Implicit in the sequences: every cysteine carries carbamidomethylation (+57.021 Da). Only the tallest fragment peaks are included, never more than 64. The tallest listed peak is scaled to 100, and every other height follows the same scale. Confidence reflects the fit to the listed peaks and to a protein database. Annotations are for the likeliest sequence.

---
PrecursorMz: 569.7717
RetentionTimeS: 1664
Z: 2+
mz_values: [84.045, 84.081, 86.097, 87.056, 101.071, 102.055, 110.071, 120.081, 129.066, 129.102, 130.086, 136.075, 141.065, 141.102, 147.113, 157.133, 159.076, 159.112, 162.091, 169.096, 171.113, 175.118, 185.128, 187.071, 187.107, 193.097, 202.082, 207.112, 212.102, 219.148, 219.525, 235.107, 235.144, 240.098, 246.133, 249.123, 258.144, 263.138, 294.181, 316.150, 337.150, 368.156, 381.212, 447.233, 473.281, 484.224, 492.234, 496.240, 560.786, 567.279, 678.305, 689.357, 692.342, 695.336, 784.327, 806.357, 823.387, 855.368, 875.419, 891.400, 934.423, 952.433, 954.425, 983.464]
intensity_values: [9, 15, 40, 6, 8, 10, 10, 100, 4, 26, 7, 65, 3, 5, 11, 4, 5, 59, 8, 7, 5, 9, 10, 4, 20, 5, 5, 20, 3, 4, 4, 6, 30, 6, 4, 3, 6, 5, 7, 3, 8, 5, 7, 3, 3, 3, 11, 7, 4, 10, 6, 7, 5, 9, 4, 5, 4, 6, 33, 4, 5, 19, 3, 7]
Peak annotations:
- 147.113: y1 +K
- 294.181: y2 +F
- 381.212: y3 +S
- 496.240: y4 +D
- 567.279: y5 +A
- 695.336: y6 +Q
- 823.387: y7 +Q
- 952.433: y8 +E
- 187.107: b2 +SV
- 316.150: b3 +E
- 129.102: y1-18
- 130.086: y1-17
- 678.305: y6-17
- 934.423: y8-18
- 169.096: b2-18
- 159.112: a2
- 84.045: imm E-18
- 84.081: imm K-17
- 101.071: imm Q
- 102.055: imm E
- 120.081: imm F
Call: SVEQQADSFK [high]
Elemental formula: C48H75N13O19
Calculated monoisotopic mass: 1137.5302 Da
Mass error: -1.2 ppm
Bond coverage: 8 of 9
From protein: Dynamin-like GTPase OPA1, mitochondrial (OPA1, O60313)

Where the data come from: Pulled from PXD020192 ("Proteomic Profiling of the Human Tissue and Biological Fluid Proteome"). Sample species: Homo sapiens. Sample conditions: material: frontal cortex; clinical group: normal. Enzyme used for proteolysis: trypsin. Instrument and fragmentation method: Q Exactive HF, HCD.